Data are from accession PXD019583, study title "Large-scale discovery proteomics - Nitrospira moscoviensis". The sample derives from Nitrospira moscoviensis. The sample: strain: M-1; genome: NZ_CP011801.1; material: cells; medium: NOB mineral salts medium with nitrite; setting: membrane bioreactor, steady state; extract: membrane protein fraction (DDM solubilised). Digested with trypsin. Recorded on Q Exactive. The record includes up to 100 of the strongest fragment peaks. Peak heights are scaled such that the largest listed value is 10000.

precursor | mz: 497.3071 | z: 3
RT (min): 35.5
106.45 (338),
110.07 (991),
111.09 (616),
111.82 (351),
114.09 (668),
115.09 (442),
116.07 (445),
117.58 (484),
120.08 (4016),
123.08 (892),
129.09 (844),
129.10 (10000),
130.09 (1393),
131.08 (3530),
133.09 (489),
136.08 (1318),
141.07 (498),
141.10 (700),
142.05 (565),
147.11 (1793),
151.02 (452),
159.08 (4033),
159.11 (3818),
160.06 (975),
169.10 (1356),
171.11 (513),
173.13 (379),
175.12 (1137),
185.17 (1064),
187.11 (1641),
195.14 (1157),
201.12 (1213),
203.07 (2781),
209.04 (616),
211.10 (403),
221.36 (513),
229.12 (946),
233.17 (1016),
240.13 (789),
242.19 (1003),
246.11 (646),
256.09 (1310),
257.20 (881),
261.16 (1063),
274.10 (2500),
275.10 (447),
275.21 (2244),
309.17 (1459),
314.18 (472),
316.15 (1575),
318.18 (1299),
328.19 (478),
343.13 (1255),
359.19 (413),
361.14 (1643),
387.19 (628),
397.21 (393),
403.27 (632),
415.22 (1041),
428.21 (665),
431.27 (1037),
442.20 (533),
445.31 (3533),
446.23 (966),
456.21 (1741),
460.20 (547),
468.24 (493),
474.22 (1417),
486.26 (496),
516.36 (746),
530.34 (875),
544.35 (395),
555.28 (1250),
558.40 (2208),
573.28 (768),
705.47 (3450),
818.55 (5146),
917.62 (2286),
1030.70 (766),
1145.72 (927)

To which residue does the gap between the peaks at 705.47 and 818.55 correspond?
Between the peaks lies a gap of 113.08, matching leucine or isoleucine (L/I), for which the residue mass is 113.08.

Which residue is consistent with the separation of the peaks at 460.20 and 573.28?
The residue mass of leucine or isoleucine (L/I) is 113.08, which matches the gap of 113.08.

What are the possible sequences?
VSASDLVLFLGLKK
Estimated confidence: near certain, 99%

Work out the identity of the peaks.
m/z 120.08: imm(F)
m/z 129.10: y1-H2O
m/z 130.09: y1-NH3
m/z 147.11: y1
m/z 159.11: a2
m/z 169.10: b2-H2O
m/z 187.11: b2
m/z 240.13: b3-H2O
m/z 246.11: int. SAS
m/z 256.09: int. ASD-H2O
m/z 257.20: y2-H2O
m/z 274.10: int. ASD
m/z 275.21: y2
m/z 316.15: int. SDL
m/z 318.18: int. FLG
m/z 328.19: int. DLV
m/z 361.14: int. SASD
m/z 387.19: int. ASDL
m/z 415.22: int. SDLV
m/z 431.27: int. LFLG
m/z 442.20: b5-H2O
m/z 445.31: y4
m/z 460.20: b5
m/z 555.28: b6-H2O
m/z 558.40: y5
m/z 573.28: b6
m/z 705.47: y6
m/z 818.55: y7
m/z 917.62: y8
m/z 1030.70: y9
m/z 1145.72: y10

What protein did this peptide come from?
Uncharacterized protein (NITMOv2_0954, A0A0K2G8V4), residues 176 to 189.

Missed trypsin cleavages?
Uncut after K13; total 1.